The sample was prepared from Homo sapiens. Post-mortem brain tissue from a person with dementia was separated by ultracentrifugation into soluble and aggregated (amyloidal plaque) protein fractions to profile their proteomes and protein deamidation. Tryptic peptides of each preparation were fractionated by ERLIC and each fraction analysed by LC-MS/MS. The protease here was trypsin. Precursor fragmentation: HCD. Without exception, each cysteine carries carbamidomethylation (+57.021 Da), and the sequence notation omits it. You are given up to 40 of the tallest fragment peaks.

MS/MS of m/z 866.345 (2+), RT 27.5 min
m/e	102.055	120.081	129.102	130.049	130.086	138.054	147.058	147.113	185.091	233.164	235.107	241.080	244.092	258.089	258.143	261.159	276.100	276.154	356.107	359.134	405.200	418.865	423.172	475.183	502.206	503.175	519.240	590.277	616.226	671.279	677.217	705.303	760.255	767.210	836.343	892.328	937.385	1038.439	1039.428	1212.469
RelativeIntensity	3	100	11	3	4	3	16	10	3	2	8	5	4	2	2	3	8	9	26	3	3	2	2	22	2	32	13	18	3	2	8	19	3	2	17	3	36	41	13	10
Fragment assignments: 147.11 -> y1 +K; 276.15 -> y2 +E; 405.20 -> y3 +E; 519.24 -> y4 +N; 590.28 -> y5 +A; 705.30 -> y6 +D; 836.34 -> y7 +M; 937.39 -> y8 +T; 1038.44 -> y9 +T; 129.10 -> y1-18; 130.09 -> y1-17; 258.14 -> y2-18; 677.22 -> b5-17; 244.09 -> internal NE; 102.06 -> immonium E; 120.08 -> immonium F
Best match: [Carbamyl]-QEDFMTTMDANEEK, probability 99%
Chemical formula: C69H106N18O30S2; Backbone bonds with an ion: 9 of 13; Protein: Spectrin beta chain, non-erythrocytic 1 (SPTBN1, Q01082); Residues: 1211-1224; Order taken from the database: Q1-M5